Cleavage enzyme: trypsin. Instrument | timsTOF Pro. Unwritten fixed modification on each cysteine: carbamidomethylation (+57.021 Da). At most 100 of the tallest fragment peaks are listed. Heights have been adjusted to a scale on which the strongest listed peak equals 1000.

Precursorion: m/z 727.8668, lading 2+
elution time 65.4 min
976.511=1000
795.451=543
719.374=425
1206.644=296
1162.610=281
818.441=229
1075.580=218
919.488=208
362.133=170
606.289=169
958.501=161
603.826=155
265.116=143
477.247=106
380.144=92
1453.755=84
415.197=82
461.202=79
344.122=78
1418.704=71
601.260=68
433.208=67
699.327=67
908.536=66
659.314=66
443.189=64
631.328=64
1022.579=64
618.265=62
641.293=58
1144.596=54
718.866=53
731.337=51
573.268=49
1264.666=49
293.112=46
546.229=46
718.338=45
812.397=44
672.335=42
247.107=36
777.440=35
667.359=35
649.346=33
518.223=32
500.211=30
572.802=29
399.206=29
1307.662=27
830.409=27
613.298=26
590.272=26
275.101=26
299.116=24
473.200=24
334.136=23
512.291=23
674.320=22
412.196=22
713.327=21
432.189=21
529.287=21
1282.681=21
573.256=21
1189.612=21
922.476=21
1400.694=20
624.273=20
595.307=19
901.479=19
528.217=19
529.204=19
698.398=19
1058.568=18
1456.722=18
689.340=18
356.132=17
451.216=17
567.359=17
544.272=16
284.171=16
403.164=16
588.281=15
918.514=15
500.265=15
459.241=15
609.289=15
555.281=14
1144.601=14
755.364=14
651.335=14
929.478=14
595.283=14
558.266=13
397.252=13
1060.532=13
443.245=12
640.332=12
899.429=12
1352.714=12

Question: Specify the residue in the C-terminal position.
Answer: That is lysine (K).

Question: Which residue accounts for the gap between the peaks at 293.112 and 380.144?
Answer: Peak-to-peak difference 87.032; matches serine (S), residue mass 87.032.

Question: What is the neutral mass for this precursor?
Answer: It is 1453.719 Da, since (m/z − 1.00728) × 2 gives that value.

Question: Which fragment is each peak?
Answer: 477.247 y4, 606.289 y5, 719.374 y6, 818.441 y7, 919.488 y8, 976.511 y9, 1075.580 y10, 1162.610 y11, 293.112 b2, 380.144 b3, 588.281 y5-H2O, 901.479 y8-H2O, 958.501 y9-H2O, 529.287 y10-H2O++, 1144.601 y11-H2O, 572.802 y11-H2O++, 1307.662 y12-H2O, 275.101 b2-H2O, 362.133 b3-H2O, 461.202 b4-H2O, 518.223 b5-H2O, 718.338 b7-H2O, 265.116 a2, 403.164 internal LEC

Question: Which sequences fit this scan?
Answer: EYSVGTVLECAVK (0.99)

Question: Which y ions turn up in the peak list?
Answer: y4, y5, y6, y7, y8, y9, y10 and y11.

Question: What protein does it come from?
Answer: Plasminogen (LOC106571394, A0A1S3MAB2, Salmo salar), residues 40 to 52 (not unique: other genes encoding it, 1).

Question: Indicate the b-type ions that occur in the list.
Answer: b2 and b3.

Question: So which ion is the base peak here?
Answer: The m/z 976.511 peak is y9, meaning the last 9 residues (GTVLECAVK), charge 1+.